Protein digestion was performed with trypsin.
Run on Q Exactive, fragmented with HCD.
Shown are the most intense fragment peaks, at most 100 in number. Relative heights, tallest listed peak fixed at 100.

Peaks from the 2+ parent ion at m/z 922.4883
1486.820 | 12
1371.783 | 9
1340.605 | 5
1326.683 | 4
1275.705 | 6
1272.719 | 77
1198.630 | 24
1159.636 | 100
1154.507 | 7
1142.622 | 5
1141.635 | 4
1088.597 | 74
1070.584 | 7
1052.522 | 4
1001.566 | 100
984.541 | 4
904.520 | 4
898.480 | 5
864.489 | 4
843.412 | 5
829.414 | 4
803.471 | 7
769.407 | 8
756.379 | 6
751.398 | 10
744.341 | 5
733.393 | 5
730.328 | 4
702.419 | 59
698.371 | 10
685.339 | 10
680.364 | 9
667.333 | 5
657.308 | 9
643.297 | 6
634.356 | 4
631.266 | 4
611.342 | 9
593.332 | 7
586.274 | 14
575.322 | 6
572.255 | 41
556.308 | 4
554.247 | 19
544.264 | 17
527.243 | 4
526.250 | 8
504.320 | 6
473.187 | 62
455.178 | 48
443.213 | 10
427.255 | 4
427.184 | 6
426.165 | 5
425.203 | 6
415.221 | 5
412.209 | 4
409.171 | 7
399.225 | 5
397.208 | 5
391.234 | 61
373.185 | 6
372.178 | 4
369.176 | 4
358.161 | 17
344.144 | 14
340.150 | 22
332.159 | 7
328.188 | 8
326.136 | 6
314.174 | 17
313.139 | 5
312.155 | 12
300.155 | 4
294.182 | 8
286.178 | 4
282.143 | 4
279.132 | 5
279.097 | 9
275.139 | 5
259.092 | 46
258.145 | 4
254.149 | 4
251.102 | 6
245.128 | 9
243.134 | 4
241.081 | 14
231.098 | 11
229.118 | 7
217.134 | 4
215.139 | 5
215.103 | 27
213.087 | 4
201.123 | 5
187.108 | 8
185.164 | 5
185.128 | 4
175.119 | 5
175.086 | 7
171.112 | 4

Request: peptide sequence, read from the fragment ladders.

The precursor m/z of 922.4883 at charge 2+ translates to a neutral mass of 1842.962 Da.

y-ion series, C-terminus onward, starting at 19.018 (water plus a proton):
y2 294.182: +275.164 = a gap that fits F + K (order open)
y3 391.234: +97.052 = P
y4 504.320: +113.086 = L/I
y6 702.419: +198.099 = a gap that fits P + T (order open)
y7 803.471: +101.052 = T
y8 904.520: +101.049 = T
y9 1001.566: +97.046 = P
y10 1088.597: +87.031 = S
y11 1159.636: +71.039 = A
y12 1272.719: +113.083 = L/I
y13 1371.783: +99.064 = V
y14 1486.820: +115.037 = D
Between the last y ion and the whole peptide (MH+): 357.15 = an unassigned stretch

b ions, from the N-terminus, starting at a proton (1.007):
b2 259.092: +258.085 = possibly E + E
b3 358.161: +99.069 = V
b4 473.187: +115.026 = D
b5 572.255: +99.068 = V
b6 685.339: +113.084 = L/I
b7 756.379: +71.040 = A
b8 843.412: +87.033 = S

From these steps alone: [gap 258.085]VDVLASPTT[gap 198.099]LP[gap 275.164]. Mass does not tell L from I, so L stands for either.

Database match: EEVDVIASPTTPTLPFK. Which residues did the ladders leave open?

The gap of 258.085 is EE, calculated 258.085.
The gap of 198.099 is PT, calculated 198.100.
The gap of 275.164 is FK, calculated 275.163.
Whole peptide: calculated 1842.961 Da, measured 1842.962.

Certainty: 99%
Interpreted peaks:
185.128  int. IA
187.108  int. VD-CO
201.123  int. EV-CO
215.103  int. VD
215.139  int. TL
217.134  int. PF-CO
229.118  int. EV
231.098  a2
241.081  b2-H2O
245.128  int. PF
259.092  b2
282.143  int. PTT-H2O
294.182  y2
300.155  int. PTT
314.174  int. VDV
326.136  int. EVD-H2O
328.188  int. DVI
340.150  b3-H2O
344.144  int. EVD
358.161  b3
391.234  y3
397.208  int. PTTP
399.225  int. DVIA
427.255  int. VDVI
443.213  int. EVDV
455.178  b4-H2O
473.187  b4
504.320  y4
544.264  a5
554.247  b5-H2O
572.255  b5
611.342  int. PTTPTL
667.333  b6-H2O
685.339  b6
702.419  y6
756.379  b7
803.471  y7
843.412  b8
904.520  y8
984.541  y9-NH3
1001.566  y9
1070.584  y10-H2O
1088.597  y10
1141.635  y11-H2O
1142.622  y11-NH3
1159.636  y11
1272.719  y12
1371.783  y13
1486.820  y14